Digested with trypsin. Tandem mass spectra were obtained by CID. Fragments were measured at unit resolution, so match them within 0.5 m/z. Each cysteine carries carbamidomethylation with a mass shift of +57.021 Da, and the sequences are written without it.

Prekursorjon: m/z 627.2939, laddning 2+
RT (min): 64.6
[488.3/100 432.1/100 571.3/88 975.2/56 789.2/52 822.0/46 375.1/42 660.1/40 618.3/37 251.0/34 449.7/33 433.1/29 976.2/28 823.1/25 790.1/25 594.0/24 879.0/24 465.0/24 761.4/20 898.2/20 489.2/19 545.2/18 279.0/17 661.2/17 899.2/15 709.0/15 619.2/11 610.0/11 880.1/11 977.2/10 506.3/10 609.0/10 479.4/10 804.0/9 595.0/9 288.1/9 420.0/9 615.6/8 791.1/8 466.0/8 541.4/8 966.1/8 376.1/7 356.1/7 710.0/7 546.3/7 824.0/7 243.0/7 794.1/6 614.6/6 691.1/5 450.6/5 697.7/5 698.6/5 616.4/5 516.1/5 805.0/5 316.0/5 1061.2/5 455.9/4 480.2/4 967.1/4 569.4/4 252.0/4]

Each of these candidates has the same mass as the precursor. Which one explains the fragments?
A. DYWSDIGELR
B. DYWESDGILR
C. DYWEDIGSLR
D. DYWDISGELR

C.

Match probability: 0.99
Assignments: 488.3 (y8²⁺) | 432.1 (y4) | 975.2 (y8) | 789.2 (y7) | 822.0 (b6) | 375.1 (y3) | 660.1 (y6) | 618.3 (parent-H2O²⁺) | 251.0 (a2) | 433.1 (y4+i) | 976.2 (y8+i) | 823.1 (b6+i) | 790.1 (y7+i) | 594.0 (b4) | 879.0 (b7) | 465.0 (b3) | 545.2 (y5) | 279.0 (b2) | 661.2 (y6+i) | 709.0 (b5) | 880.1 (b7+i) | 804.0 (b6-H2O) | 595.0 (b4+i) | 288.1 (y2) | 466.0 (b3+i) | 966.1 (b8) | 376.1 (y3+i) | 710.0 (b5+i) | 546.3 (y5+i) | 794.1 (a6) | 691.1 (b5-H2O) | 805.0 (b6-H2O+i) | 1061.2 (b9-H2O) | 967.1 (b8+i)